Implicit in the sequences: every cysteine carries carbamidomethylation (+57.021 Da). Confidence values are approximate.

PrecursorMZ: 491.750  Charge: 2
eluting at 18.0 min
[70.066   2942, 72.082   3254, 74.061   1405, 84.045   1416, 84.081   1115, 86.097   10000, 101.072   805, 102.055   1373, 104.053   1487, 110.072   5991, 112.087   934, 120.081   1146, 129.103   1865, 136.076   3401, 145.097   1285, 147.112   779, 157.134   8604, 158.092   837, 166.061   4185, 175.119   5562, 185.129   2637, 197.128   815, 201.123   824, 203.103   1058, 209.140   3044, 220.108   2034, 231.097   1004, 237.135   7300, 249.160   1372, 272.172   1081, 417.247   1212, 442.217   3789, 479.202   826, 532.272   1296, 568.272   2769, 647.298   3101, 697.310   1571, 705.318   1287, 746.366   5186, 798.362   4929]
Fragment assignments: y1+ = 175.12, y3+ = 417.25, y4+ = 532.27, y5+ = 647.30, y6+ = 746.37, y7++ = 442.22, b2+ = 237.14, y1-NH3+ = 158.09, a2+ = 209.14, V immonium = 72.08, E-H2O immonium = 84.05, L/I immonium = 86.10, E immonium = 102.06, H immonium = 110.07, R-NH3 immonium = 112.09
Match: VHVDDLER
Estimated confidence: 0.99
Modifications: none | Elemental formula: C41H67N13O15 | Monoisotopic mass: 981.4880 Da | Share of listed intensity explained: 51% | Bonds covered: 6 of 7 | Protein match: Hydrolase, alpha/beta fold family (MXAN_3972, Q1D5C1) | Organism: Myxococcus xanthus | Stretches of unproven order: L6-E7

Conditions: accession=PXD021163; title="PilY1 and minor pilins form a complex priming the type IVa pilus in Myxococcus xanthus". Derived from Myxococcus xanthus DK 1622. The protease here was trypsin. What were the spectra measured on? Q Exactive.